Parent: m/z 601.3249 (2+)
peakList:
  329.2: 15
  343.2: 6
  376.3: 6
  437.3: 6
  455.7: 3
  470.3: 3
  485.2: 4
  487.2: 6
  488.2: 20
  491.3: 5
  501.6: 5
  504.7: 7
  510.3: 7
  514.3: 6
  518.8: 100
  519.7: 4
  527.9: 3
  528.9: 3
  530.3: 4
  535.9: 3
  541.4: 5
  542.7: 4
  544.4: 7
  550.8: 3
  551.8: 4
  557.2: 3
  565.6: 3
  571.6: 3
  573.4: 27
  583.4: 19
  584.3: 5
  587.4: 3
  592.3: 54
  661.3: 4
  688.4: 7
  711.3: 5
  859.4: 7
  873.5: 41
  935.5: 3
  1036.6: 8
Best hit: [TMT6plex]-LPTFGQYF, 0.99
PTMs: a TMT 6/10/11-plex tag on the N-terminus; Molecular formula: C57[13C]4H85N10[15N]O14; Theoretical neutral mass: 1200.6382 Da; Error: -2.5 ppm; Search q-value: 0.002; Precursor neutral mass: 1200.635 Da
Interpreted peaks: 329.2 is y2, 343.2 is b1, 514.3 is y4, 541.4 is b3, 592.3 is p-H2O 2+, 661.3 is y5, 688.4 is b4, 859.4 is y7, 873.5 is b6, 1036.6 is b7

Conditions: The analysed material came from Rattus norvegicus. The sample: strain: Han Wistar (RjHan:WI); time: 12 weeks on diet; diet: CDAA and CSAA animals mixed in one TMT plex. Enzymatic digestion was performed using trypsin. The spectra come from Orbitrap Fusion Lumos, and fragmentation was by CID. The fragment scans are low resolution (about ±0.5 m/z).